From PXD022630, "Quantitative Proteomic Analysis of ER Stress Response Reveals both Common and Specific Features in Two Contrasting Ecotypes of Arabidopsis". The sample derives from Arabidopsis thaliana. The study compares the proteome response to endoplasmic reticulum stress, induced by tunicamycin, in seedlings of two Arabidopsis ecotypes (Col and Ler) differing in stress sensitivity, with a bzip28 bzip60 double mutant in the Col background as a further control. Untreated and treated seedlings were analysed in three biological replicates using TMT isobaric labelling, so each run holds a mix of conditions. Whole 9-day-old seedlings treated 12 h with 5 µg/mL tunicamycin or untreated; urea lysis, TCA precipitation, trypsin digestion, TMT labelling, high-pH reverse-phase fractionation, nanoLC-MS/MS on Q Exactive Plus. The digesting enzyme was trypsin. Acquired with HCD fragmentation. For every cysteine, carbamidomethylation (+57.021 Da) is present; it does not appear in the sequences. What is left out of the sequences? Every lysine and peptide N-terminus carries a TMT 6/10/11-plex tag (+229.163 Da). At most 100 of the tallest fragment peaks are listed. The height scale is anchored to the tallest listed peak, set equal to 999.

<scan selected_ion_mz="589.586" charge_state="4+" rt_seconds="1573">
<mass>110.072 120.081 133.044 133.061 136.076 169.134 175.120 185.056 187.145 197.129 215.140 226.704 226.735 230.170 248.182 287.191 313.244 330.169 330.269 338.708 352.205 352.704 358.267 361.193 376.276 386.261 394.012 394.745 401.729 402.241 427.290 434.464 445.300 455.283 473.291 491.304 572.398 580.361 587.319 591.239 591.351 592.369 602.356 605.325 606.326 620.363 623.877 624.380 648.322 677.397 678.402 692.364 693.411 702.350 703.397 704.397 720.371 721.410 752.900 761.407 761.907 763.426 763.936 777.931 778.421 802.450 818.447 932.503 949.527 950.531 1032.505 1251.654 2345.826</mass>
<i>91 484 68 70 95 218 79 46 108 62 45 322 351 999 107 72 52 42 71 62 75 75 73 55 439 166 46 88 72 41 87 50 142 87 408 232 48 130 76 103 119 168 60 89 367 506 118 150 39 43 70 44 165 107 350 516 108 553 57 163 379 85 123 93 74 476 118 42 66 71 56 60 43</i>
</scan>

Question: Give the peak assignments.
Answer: 376.276: y1 +K; 491.304: y2 +D; 606.326: y3 +D; 802.450: y5 +PV; 401.729: y5²⁺; 580.361: y6²⁺ +K; 623.877: y7²⁺ +S; 761.407: y9²⁺ +DC; 287.191: b1 +G; 386.261: b2 +V; 473.291: b3 +S; 620.363: b4 +F; 721.410: b5 +T; 949.527: b7 +ID; 752.900: y9-NH3²⁺; 455.283: b3-H2O; 602.356: b4-H2O; 703.397: b5-H2O; 358.267: a2; 445.300: a3; 592.369: a4; 693.411: a5; 169.134: int(PV-CO); 187.145: int(TI-CO); 197.129: int(PV); 215.140: int(TI); 330.169: int(TID); 587.319: int(CSK-H2O); 605.325: int(CSK); 120.081: F immonium; 133.044: C(cam) immonium; 230.170: tag ion; 624.380: y7²⁺ M+1; 950.531: b7 M+1

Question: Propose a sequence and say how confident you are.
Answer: GVSFTIDCSKPVDDK
Probability correct: 99%

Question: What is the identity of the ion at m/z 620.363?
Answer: m/z: 620.363 | Ion: b4 | Description: the first 4 residues (GVSF), charge 1+

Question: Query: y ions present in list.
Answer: y1, y2, y3, y5, y6, y7 and y9.

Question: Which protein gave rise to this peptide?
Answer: Large ribosomal subunit protein eL22z (RPL22B, Q9M9W1), residues 15 to 29 (shared; other genes: 2).